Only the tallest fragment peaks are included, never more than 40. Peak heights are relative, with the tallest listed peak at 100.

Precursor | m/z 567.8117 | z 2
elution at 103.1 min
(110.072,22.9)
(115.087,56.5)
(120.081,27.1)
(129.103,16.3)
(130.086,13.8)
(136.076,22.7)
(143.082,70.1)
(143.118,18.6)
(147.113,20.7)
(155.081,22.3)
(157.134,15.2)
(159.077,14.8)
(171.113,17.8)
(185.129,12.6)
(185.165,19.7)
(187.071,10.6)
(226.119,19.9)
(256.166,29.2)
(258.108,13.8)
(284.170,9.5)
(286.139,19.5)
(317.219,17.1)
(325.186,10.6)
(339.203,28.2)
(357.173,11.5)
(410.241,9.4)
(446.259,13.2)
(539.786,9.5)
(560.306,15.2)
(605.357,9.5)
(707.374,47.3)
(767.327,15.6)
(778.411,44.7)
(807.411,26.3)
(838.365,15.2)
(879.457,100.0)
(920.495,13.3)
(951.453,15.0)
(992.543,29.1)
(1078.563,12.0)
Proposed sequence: [+43.0058]-VITAFNEGLK, probability 85%; else another sequence or form, probability 15%
Modifications: carbamylation on the N-terminus
Molecular formula: C51H83N13O16
Error: +0.7 ppm
Cleavages seen: 8 of 9
Identified fragments: a1 at 115.087; Imm-F at 120.081; y1-H2O at 129.103; y1-NH3 at 130.086; b1 at 143.082; int. GL-CO at 143.118; y1 at 147.113; int. EG-CO at 159.077; int. GL at 171.113; int. EG at 187.071; b2 at 256.166; y3 at 317.219; b3-H2O at 339.203; b4-H2O at 410.241; y4 at 446.259; y5 at 560.306; y6 at 707.374; y7 at 778.411; y8 at 879.457; y9 at 992.543

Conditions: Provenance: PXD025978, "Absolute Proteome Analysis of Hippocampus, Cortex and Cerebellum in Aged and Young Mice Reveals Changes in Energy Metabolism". Organism: Mus musculus. The sample: strain: C57BL/10J; extract: SDS lysate, MED FASP LysC and trypsin digest. Protein cleavage by trypsin. For these measurements the instrument was Q Exactive HF and fragmentation was done by HCD.